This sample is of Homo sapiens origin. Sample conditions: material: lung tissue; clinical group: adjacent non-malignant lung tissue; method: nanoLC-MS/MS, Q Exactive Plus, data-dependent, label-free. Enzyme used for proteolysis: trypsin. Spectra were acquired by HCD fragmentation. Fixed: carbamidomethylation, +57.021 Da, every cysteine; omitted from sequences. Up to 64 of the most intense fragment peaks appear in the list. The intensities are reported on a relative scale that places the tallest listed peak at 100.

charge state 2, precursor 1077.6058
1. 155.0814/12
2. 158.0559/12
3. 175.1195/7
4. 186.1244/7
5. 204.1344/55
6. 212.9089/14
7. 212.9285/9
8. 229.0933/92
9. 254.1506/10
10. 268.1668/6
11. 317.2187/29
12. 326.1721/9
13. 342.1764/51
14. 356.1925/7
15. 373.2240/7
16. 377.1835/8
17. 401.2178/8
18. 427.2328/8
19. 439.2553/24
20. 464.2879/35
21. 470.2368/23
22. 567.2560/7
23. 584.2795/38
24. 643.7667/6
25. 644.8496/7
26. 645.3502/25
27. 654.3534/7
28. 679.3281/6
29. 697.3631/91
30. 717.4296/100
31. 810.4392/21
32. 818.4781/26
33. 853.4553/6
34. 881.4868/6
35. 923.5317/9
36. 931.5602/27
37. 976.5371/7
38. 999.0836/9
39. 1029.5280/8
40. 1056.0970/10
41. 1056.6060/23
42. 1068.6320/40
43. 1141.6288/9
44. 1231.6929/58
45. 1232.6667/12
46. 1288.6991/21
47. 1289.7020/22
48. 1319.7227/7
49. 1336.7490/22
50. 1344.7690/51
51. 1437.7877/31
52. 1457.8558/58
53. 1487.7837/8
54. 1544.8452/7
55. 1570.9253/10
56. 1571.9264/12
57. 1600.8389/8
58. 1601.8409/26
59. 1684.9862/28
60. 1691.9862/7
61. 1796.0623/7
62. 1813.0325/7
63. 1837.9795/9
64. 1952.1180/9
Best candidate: [+43.0058]-NALQNIILYHLTPGVFIGK (0.99)
Chemical formula: C101H160N26O26
Calculated mass: 2153.1997 Da
Mass error: -1.2 ppm
Species: Homo sapiens
Precursor neutral mass: 2153.197 Da
What each peak is: [(155.0814, "int. PG"), (158.0559, "b1"), (186.1244, "y2-18"), (204.1344, "y2"), (229.0933, "b2"), (254.1506, "int. PGV"), (317.2187, "y3"), (342.1764, "b3"), (356.1925, "int. LQN"), (401.2178, "int. PGVF"), (427.2328, "int. ALQN"), (464.2879, "y4"), (470.2368, "b4"), (567.2560, "b5-17"), (584.2795, "b5"), (697.3631, "b6"), (717.4296, "y7"), (810.4392, "b7"), (818.4781, "y8"), (923.5317, "b8"), (931.5602, "y9"), (999.0836, "y18^2+"), (1068.6320, "y10"), (1231.6929, "y11"), (1319.7227, "b11-17"), (1336.7490, "b11"), (1344.7690, "y12"), (1437.7877, "b12"), (1457.8558, "y13"), (1570.9253, "y14"), (1571.9264, "y14 M+1"), (1684.9862, "y15"), (1813.0325, "y16"), (1837.9795, "b16")]